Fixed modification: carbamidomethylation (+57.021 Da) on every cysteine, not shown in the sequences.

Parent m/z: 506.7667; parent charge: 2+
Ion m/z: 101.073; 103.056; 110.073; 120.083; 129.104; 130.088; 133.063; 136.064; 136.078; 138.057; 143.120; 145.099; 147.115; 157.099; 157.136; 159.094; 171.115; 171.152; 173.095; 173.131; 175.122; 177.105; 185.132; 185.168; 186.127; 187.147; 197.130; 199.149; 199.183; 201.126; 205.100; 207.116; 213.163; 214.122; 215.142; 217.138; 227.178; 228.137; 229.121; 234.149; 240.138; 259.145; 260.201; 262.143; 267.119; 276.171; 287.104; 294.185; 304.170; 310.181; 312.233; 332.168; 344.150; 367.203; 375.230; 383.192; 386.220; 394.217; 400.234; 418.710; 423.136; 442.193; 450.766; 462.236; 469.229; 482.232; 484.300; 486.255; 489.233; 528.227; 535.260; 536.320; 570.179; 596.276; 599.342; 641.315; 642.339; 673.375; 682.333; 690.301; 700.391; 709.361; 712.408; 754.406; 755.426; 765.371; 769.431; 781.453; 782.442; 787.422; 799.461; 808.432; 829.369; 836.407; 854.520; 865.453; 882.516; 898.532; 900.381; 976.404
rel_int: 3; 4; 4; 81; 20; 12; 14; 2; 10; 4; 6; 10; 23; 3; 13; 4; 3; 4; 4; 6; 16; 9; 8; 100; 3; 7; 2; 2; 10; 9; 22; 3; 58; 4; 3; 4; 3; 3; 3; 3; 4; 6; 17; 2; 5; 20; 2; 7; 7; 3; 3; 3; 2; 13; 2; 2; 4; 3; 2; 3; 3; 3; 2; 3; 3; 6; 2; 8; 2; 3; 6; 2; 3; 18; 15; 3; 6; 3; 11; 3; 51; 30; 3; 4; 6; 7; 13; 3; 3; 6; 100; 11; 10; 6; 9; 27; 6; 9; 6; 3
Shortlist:
#1 FGVINDGYK, almost certain
Mods: none
Formula: C47H69N11O14
Observed mass: 1011.519 Da
Interpreted peaks: 120.083 F immonium | 129.104 y1-18 | 130.088 y1-17 | 136.078 Y immonium | 147.115 y1 | 177.105 a2 | 205.100 b2 | 287.104 int NDG | 304.170 b3 | 310.181 y2 | 367.203 y3 | 482.232 y4 | 596.276 y5 | 709.361 y6 | 808.432 y7 | 865.453 y8
Probable second peptide in the scan: LAM(+15.99)FCDIK/2 at m/z 507.25, with 185.132 b2 | 260.201 y2 | 332.168 b3 | 375.230 y3 | 535.260 y4 | 682.333 y5 | 829.369 y6

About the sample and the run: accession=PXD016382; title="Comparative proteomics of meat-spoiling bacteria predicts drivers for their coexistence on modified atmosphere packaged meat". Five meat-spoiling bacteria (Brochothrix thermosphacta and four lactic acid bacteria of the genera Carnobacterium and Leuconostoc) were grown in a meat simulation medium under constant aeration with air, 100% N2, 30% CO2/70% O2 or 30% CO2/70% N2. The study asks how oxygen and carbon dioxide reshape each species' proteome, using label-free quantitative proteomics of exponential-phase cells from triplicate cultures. Conditions of this sample: material: bacterial cells; medium: meat simulation medium; time: exponential growth phase. Proteins were subjected to digestion with trypsin. Precursors were fragmented using HCD; instrument: Q Exactive HF-X.